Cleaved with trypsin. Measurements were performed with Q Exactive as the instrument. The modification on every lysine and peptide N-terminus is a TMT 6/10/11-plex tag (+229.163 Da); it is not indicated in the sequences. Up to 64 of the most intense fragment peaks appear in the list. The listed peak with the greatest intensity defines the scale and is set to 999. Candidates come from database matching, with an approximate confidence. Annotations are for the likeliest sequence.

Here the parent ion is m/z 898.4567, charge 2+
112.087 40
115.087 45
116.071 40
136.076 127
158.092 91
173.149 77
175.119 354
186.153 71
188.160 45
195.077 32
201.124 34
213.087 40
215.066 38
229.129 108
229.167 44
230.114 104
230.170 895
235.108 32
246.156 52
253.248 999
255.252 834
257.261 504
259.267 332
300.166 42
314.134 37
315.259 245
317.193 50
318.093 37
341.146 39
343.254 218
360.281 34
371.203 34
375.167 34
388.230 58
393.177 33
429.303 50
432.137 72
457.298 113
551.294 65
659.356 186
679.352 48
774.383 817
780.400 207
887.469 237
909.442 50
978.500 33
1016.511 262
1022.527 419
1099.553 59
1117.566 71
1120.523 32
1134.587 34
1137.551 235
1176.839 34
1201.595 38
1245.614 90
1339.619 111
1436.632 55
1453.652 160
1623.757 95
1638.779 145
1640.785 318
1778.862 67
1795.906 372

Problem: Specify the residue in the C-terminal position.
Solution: Arginine, written R.

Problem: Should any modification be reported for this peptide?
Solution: None.

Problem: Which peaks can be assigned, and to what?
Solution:
175.119: y1 +R
246.156: y2 +A
317.193: y3 +A
388.230: y4 +A
551.294: y5 +Y
679.352: y6 +Q
780.400: y7 +T
909.442: y8 +E
1022.527: y9 +I
1137.551: y10 +D
1339.619: y12 +SD
1453.652: y13 +N
343.254: b1 +L
457.298: b2 +N
659.356: b4 +SD
774.383: b5 +D
887.469: b6 +I
1016.511: b7 +E
1117.566: b8 +T
1245.614: b9 +Q
158.092: y1-NH3
229.129: y2-NH3
300.166: y3-NH3
371.203: y4-NH3
1120.523: y10-NH3
1436.632: y13-NH3
1099.553: b8-H2O
315.259: a1
429.303: a2
1795.906: prec
230.114: TQ internal
235.108: YA internal
318.093: SDD internal
375.167: TQY-H2O internal
393.177: TQY internal
432.137: NSDD internal
112.087: immonium R-NH3
136.076: immonium Y
230.170: cleaved tag

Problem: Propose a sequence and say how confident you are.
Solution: LNSDDIETQYAAAR 0.99

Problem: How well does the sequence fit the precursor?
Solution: The computed m/z is 898.4548; the error is therefore +2.1 ppm.